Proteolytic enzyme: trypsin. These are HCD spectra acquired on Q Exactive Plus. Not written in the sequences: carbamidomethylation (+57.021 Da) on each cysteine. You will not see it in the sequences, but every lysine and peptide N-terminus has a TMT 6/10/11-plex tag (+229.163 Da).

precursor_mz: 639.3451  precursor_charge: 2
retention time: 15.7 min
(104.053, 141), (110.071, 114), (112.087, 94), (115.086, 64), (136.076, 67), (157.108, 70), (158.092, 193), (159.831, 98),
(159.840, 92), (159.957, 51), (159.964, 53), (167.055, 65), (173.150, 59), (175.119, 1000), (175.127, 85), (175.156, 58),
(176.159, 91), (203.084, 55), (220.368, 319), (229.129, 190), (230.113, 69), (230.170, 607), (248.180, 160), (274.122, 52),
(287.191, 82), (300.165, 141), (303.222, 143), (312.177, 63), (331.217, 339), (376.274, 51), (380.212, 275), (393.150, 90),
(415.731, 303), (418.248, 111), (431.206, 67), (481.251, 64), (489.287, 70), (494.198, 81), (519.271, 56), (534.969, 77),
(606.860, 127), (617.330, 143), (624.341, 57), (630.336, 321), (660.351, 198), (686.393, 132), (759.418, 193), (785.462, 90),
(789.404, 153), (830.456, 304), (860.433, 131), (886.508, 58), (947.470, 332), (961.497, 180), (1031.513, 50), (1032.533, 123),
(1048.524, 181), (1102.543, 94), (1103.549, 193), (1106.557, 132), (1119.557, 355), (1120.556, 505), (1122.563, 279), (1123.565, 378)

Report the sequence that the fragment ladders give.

Precursor m/z = 639.3451, charge = 2+, neutral mass = 1276.676 Da.

The y series is read from the C-terminus and starts from water plus a proton (19.018):
y1 175.119: +156.101 = R
y(n) 519.271: +344.152 = a gap, not read here
y(n) 789.404: +270.133 = maybe N + R; order not shown
y(n) 860.433: +71.029 = A
y(n) 947.470: +87.037 = S
The gap from the last y ion to the whole peptide (MH+) is 330.21, which corresponds to T with the terminal +229.16

b series, N-terminal end first, starting from the mass of a proton (1.007):
b1 331.217: +330.210 = T with the terminal +229.16
b2 418.248: +87.031 = S
b3 489.287: +71.039 = A
b5 660.351: +171.064 = maybe G + N; order not shown
b6 759.418: +99.067 = V
b7 830.456: +71.038 = A
b8 961.497: +131.041 = M
b9 1032.533: +71.036 = A
Gap from the last b ion to MH+ - H2O: 227.14 = maybe A + R, or L/I + N, or Q + V; order not shown

Given the precursor mass, the b ion at 1032.533 and the y ion at 175.119 break bonds that are 71.04 apart: A

Reading, N- to C-terminus: TSA[171.064 Da]VAMAAR (unresolved stretches are given as masses).

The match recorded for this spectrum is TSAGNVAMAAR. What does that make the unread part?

GN weighs 171.064, for the gap of 171.064.
The peptide's calculated mass is 1276.676 Da.

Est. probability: 99%
Fragment annotation:
y1 +R 175.119
y5 519.271
y8 +GNV 789.404
y9 +A 860.433
y10 +S 947.470
b1 +T 331.217
b2 +S 418.248
b3 +A 489.287
b5 +GN 660.351
b6 +V 759.418
b7 +A 830.456
b8 +M 961.497
b9 +A 1032.533
y1-H2O 157.108
y1-NH3 158.092
y2-NH3 229.129
y3-NH3 300.165
y4-NH3 431.206
a1 303.222
precursor-H2O(2+) 630.336
internal AM 203.084
internal AMA 274.122
imm(M) 104.053
imm(R-NH3) 112.087
cleaved tag 230.170